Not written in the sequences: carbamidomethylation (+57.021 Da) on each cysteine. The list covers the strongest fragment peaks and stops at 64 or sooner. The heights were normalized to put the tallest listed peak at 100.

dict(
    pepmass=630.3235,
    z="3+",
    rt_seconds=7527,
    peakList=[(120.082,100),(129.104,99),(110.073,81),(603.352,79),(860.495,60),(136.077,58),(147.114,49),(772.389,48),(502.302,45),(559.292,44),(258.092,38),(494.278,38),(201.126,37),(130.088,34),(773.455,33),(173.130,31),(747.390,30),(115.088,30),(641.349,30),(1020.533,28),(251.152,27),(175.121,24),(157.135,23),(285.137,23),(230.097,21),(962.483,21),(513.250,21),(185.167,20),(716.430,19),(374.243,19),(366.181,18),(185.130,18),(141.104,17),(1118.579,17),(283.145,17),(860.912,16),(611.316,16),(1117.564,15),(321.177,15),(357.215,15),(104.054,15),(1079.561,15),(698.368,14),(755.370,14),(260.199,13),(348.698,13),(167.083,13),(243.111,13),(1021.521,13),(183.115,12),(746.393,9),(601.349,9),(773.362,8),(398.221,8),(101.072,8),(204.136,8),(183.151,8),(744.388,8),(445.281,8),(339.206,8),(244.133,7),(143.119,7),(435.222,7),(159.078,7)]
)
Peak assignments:
147.114	y1 +K
260.199	y2 +L
374.243	y3 +N
445.281	y4 +A
502.302	y5 +G
603.352	y6 +T
716.430	y7 +L
773.455	y8 +G
860.495	y9 +S
1020.533	y10 +C
1117.564	y11 +P
559.292	y11^2
244.133	b2 +KD
357.215	b3 +I
494.278	b4 +H
641.349	b5 +F
321.177	b5^2
772.389	b6 +M
435.222	b7^2 +P
129.104	y1-H2O
130.088	y1-NH3
339.206	b3-H2O
755.370	b6-NH3
744.388	a6
159.078	int TG
230.097	int PC-CO
243.111	int GAN
251.152	int IH
258.092	int PC
285.137	int HF
366.181	int DIH
398.221	int IHF
513.250	int DIHF
104.054	imm(M)
110.073	imm(H)
120.082	imm(F)
Suggested sequence: KDIHFMPCSGLTGANLK [likely, 65%]; alternatively KDIHFMPCSGLTGANIK [unlikely, 30%]
Precursor neutral mass: 1887.949 Da

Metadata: Sampled organism(s): Homo sapiens. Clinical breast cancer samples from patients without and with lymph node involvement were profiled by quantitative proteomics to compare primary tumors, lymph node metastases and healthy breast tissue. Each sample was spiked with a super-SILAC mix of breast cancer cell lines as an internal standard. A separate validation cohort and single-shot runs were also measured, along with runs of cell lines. Experimental condition: material: cell line. The peptides come from proteins digested with trypsin. The experiment used HCD for fragmentation.